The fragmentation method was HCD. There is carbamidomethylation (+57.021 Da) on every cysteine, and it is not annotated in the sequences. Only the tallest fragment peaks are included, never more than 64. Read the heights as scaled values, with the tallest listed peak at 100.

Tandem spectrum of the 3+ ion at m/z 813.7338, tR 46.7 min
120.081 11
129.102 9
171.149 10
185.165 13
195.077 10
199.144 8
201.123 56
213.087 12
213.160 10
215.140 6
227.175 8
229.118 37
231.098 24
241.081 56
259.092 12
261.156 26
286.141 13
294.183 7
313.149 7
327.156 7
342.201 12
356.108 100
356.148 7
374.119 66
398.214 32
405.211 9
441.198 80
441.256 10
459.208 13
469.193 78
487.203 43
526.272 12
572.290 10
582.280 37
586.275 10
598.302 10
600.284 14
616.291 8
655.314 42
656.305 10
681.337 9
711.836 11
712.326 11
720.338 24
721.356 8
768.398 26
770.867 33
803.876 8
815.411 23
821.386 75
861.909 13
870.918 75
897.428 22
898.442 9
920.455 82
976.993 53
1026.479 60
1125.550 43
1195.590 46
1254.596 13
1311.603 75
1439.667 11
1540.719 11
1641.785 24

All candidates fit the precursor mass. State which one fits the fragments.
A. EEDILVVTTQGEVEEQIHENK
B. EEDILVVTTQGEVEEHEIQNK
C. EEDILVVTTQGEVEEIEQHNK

C, that is, EEDILVVTTQGEVEEIEQHNK.

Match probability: 0.99
Peaks accounted for:
- y1-H2O, 129.102
- internal VV-CO, 171.149
- internal LV-CO, 185.165
- internal VV, 199.144
- internal VT, 201.123
- internal LV, 213.160
- internal IL, 227.175
- internal DI, 229.118
- a2, 231.098
- b2-H2O, 241.081
- b2, 259.092
- y2, 261.156
- internal GEV, 286.141
- internal DIL, 342.201
- b3-H2O, 356.108
- b3, 374.119
- y3, 398.214
- a4, 459.208
- b4-H2O, 469.193
- b4, 487.203
- y4, 526.272
- a5, 572.290
- b5-H2O, 582.280
- b5, 600.284
- y5, 655.314
- y11²⁺, 656.305
- b6-H2O, 681.337
- y12-NH3²⁺, 711.836
- y12²⁺, 720.338
- y6, 768.398
- y13²⁺, 770.867
- y14²⁺, 821.386
- y15-H2O²⁺, 861.909
- y15²⁺, 870.918
- y7, 897.428
- y16²⁺, 920.455
- y17²⁺, 976.993
- y8, 1026.479
- y9, 1125.550
- y10, 1254.596
- y11, 1311.603
- y12, 1439.667
- y13, 1540.719
- y14, 1641.785